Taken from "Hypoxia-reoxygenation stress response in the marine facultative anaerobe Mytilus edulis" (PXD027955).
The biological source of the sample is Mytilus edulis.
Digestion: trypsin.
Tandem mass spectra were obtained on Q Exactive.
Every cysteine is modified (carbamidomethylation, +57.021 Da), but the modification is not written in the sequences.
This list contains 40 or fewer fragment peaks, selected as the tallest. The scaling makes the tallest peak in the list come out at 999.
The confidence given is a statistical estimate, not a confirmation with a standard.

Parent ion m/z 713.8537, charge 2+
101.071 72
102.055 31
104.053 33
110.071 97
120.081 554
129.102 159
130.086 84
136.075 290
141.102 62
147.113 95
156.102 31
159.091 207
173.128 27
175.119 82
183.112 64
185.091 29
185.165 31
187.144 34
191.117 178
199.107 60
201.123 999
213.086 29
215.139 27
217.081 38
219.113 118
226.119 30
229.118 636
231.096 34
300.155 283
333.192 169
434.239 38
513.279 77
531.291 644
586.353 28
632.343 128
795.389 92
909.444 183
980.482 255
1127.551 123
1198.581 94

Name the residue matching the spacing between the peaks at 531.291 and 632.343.
The separation is 101.052, consistent with threonine (T) at residue mass 101.048.

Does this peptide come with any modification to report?
No.

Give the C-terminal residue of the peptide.
K, that is, lysine.

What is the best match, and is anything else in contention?
DIAFANYTPTWK, near certain

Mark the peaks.
a(2) 201.123
y(4) 531.291
b(2) 229.118
Imm-F 120.081
Imm-Y 136.075
b(3) 300.155
y(8) 980.482
Imm-W 159.091
y(7) 909.444
int(AF-28) 191.117
y(2) 333.192
y(1)-18 129.102
y(5) 632.343
y(9) 1127.551
int(AF) 219.113
y(1) 147.113
y(10) 1198.581
y(1)-17 130.086
y(4)-18 513.279
int(TP) 199.107
y(3) 434.239

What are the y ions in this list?
y1, y2, y3, y4, y5, y7, y8, y9 and y10.

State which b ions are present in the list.
b2 and b3.

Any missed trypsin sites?
No missed sites.